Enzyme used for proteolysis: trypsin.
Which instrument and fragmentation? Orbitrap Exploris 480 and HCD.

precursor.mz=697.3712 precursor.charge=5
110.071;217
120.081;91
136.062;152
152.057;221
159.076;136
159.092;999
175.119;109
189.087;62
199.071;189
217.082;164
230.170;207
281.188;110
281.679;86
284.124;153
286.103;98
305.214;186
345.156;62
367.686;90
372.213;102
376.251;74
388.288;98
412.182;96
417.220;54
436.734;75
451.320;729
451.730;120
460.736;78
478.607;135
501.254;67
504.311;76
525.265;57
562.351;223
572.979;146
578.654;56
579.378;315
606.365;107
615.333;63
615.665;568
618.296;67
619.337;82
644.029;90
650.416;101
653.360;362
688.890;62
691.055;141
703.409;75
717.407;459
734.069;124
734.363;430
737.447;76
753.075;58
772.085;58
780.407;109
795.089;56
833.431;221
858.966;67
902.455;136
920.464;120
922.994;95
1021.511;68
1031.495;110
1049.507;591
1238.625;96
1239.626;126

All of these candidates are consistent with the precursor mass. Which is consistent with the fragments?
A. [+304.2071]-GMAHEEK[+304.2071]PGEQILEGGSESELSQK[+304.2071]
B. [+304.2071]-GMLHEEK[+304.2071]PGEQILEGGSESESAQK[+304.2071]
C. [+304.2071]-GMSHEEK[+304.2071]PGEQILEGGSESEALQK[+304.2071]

(B)
Series b and y, matched ions: 2 for A, 19 for B and 2 for C.

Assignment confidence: confident
Assigned peaks:
m/z 110.07: H immonium
m/z 159.08: internal SA
m/z 189.09: internal SE-CO
m/z 199.07: internal SE-H2O
m/z 217.08: internal SE
m/z 281.68: y2-NH3++
m/z 284.12: internal PGE
m/z 305.21: whole tag
m/z 372.21: b4++
m/z 412.18: internal PGEQ
m/z 436.73: b5++
m/z 451.32: y1
m/z 478.61: b7+++
m/z 501.25: b6++
m/z 525.27: internal PGEQI
m/z 562.35: y2-NH3
m/z 572.98: b10+++
m/z 579.38: y2
m/z 606.37: b3
m/z 615.67: b11+++
m/z 650.42: y3
m/z 653.36: b12+++
m/z 691.06: b13+++
m/z 717.41: b7++
m/z 734.07: b14+++
m/z 737.45: y4
m/z 753.08: b15+++
m/z 772.09: b16+++
m/z 858.97: b10++
m/z 922.99: b11++